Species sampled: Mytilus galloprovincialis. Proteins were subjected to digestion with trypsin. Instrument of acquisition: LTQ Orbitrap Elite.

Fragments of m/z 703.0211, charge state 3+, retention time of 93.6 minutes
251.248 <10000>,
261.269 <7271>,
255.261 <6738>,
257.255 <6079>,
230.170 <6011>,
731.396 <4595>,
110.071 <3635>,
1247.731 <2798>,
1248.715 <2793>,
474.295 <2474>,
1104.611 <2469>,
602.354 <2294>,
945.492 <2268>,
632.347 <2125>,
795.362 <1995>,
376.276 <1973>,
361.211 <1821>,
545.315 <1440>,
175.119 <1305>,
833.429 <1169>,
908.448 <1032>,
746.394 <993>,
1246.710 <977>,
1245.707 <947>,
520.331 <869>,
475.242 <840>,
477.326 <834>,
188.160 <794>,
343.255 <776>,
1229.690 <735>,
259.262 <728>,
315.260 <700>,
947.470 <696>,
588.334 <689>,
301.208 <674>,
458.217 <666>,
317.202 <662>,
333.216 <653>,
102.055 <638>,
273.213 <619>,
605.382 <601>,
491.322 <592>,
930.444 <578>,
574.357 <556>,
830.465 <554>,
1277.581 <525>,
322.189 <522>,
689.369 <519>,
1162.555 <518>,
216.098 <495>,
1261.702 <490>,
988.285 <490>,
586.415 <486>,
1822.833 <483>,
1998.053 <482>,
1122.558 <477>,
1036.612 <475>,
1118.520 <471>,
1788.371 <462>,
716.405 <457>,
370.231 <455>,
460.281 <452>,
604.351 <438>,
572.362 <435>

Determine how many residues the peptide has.
Peptide length = 16 residues.

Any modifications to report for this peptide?
Yes (a TMT 6/10/11-plex tag on the N-terminus).

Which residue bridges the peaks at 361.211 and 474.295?
The spacing of 113.084 matches leucine or isoleucine (L/I), whose residue mass is 113.084.

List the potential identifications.
(tmt)-MIQEVDTNNSGTIHYR - near certain, 99%

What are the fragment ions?
whole tag = 230.170 | b4 = 731.396 | Imm-H = 110.071 | b2 = 474.295 | b3 = 602.354 | b6 = 945.492 | b1 = 361.211 | y1 = 175.119 | y7 = 833.429 | y6 = 746.394 | y3 = 475.242 | y8 = 947.470 | y3-NH3 = 458.217 | a1 = 333.216 | Imm-E = 102.055 | y8-NH3 = 930.444 | a3 = 574.357 | b5 = 830.465 | y11 = 1277.581 | y5 = 689.369 | y10 = 1162.555

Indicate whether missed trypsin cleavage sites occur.
No site was missed.

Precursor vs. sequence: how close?
From the calculated m/z, 703.0195, an error of +2.3 ppm follows.

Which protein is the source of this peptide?
Allograft inflammatory factor 1 (MGAL_10B047657, A0A8B6C981), residues 95 to 110.

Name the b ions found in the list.
b1, b2, b3, b4, b5 and b6.